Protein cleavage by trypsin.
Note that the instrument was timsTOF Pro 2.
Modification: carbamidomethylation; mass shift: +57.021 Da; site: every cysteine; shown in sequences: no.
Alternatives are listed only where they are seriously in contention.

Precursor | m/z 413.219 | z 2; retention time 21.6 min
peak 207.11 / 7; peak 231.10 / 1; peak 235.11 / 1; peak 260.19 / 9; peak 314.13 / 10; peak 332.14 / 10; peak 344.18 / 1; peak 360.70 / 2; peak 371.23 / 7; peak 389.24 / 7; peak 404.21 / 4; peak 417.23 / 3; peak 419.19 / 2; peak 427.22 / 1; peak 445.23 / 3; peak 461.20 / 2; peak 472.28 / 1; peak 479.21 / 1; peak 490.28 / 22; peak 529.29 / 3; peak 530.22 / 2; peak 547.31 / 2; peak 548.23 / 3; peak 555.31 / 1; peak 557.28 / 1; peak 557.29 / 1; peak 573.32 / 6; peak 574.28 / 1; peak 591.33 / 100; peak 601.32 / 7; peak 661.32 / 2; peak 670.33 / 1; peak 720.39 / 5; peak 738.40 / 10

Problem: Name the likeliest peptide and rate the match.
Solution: SFTTELK
Confidence: very strong
Alternative assignments: nothing close

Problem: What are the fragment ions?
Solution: 207.11 is a2 | 231.10 is int(TE) | 235.11 is b2 | 260.19 is y2 | 314.13 is int(TTE-18) | 332.14 is int(TTE) | 344.18 is int(TEL) | 360.70 is y6-18^2 | 371.23 is y3-18 | 389.24 is y3 | 404.21 is precursor-18^2 | 419.19 is b4-18 | 445.23 is int(TTEL) | 472.28 is y4-18 | 479.21 is int(FTTE) | 490.28 is y4 | 548.23 is b5-18 | 573.32 is y5-18 | 591.33 is y5 | 661.32 is b6-18 | 720.39 is y6-18 | 738.40 is y6

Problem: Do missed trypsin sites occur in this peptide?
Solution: Count: 0.